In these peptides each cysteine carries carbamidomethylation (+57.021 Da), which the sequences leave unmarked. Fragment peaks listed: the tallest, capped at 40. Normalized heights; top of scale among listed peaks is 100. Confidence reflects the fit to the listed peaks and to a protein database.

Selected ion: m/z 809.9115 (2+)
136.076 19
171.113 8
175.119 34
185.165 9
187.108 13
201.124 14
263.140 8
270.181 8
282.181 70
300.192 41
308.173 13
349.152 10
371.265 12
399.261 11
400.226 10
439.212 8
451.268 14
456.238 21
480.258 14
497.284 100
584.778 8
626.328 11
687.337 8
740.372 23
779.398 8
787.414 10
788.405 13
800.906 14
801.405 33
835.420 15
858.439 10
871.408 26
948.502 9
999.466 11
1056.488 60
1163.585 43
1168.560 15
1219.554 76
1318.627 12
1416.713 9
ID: VSLVYGQMNEPPGAR at M+1
Confidence: 0.90
Lower-ranked matches: n/a
Mods: none; Explained intensity: 68%; Bond coverage: 11 of 14; Measured neutral mass: 1617.808 Da (M+1 peak); Order not shown by the fragments: V1-S2, P12-A14
Assigned peaks: 175.119 (y(1)), 400.226 (y(4)), 497.284 (y(5)), 626.328 (y(6)), 740.372 (y(7)), 871.408 (y(8)), 999.466 (y(9)), 1056.488 (y(10)), 1219.554 (y(11)), 1318.627 (y(12)), 187.108 (b(2)), 300.192 (b(3)), 399.261 (b(4)), 480.258 (y(5)-NH3), 282.181 (b(3)-H2O), 371.265 (a(4)), 201.124 (int SL), 263.140 (int VY), 349.152 (int YGQ), 136.076 (imm. Y)

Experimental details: The protease used was trypsin. The spectra were recorded with HCD fragmentation.